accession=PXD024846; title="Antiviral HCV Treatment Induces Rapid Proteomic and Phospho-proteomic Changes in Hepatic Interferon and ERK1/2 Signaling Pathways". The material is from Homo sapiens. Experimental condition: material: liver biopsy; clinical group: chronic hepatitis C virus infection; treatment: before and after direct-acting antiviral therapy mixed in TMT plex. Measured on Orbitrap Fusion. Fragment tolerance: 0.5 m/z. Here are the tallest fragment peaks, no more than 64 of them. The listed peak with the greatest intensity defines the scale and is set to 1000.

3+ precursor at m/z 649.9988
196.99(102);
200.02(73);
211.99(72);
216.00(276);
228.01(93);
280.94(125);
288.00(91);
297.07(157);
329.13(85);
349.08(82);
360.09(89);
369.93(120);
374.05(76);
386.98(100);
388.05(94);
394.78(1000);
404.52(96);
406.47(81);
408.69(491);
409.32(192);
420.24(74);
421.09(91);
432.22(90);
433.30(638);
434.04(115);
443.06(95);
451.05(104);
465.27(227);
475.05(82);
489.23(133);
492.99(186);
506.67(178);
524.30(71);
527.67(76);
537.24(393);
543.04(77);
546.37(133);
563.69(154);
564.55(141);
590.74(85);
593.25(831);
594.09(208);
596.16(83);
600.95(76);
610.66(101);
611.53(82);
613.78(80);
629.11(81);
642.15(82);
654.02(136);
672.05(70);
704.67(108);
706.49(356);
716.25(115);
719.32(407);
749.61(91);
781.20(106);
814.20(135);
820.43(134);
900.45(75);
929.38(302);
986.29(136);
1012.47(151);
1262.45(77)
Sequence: (tmt)-FC(cam)LS(ph)PLTNLC(cam)GK(tmt), 99%
Modifications: a TMT 6/10/11-plex tag on the N-terminus, carbamidomethylation on C2, phosphorylation on S4, carbamidomethylation on C10 and a TMT 6/10/11-plex tag on K12 | Chemical formula: C77[13C]8H141N18[15N]2O25PS2 | Calculated mass: 1946.9765 Da | Mass error: -1.0 ppm | Intensity explained: 31% | Cleavages seen: 4 of 11 | Organism: Homo sapiens
Explained peaks: [(433.30, "y2"), (593.25, "y3"), (820.43, "y5"), (537.24, "b2"), (600.95, "y9-H3PO4++"), (719.32, "b4-H3PO4"), (465.27, "b6-H3PO4++"), (706.49, "y4 or y10++"), (594.09, "y3 M+1")]